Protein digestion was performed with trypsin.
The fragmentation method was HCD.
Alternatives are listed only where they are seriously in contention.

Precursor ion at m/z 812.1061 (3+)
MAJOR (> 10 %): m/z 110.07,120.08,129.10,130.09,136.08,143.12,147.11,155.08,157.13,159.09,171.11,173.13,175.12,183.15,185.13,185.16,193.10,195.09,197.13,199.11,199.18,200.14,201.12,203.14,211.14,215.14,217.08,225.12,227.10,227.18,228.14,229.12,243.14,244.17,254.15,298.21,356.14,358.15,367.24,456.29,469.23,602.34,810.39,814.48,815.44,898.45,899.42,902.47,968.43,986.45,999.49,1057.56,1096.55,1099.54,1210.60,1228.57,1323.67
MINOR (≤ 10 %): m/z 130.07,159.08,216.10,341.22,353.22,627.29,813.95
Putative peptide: MSHISTGGGASLELLEGKPLPGVLA
Estimated probability: 0.90
Mods: none; Calculated mass: 2433.2937 Da; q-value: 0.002
Fragment ions: immonium H (110.07) | y2-H2O (185.13) | y2 (203.14) | y4-H2O (341.22) | b3 (356.14) | y5 (456.29) | b4 (469.23) | b10 (899.42) | b11-H2O (968.43) | b11 (986.45) | b12 (1099.54) | b13 (1228.57)